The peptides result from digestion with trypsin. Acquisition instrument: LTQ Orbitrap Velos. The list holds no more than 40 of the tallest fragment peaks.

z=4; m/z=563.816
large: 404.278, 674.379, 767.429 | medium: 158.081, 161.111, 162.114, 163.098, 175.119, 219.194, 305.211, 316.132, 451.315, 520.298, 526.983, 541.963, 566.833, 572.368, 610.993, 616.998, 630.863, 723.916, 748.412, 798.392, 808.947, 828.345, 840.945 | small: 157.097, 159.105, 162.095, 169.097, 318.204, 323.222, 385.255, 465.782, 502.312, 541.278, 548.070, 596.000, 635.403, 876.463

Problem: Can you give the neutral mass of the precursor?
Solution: Neutral mass = 4 × (m/z − 1.00728) = 2251.235 Da.

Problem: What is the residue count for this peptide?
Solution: The peptide has 15 residues.

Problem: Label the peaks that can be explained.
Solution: 169.10 int PA | 175.12 y1 | 305.21 cleaved tag | 316.13 int PAM(+15.99) | 385.26 y3 | 404.28 b1 | 502.31 y6^2 | 566.83 y7^2 | 572.37 b3 | 617.00 y14^3 | 630.86 y8^2 | 674.38 y9^2 | 723.92 y10^2 | 748.41 int EGK(+304.21)E | 767.43 y11^2 | 808.95 y12-CH4SO^2 | 840.95 y12^2 | 876.46 y13^2

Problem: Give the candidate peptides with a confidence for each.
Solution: (+304.21)-VPAM(+15.99)SVSQEGK(+304.21)EPLR, 99%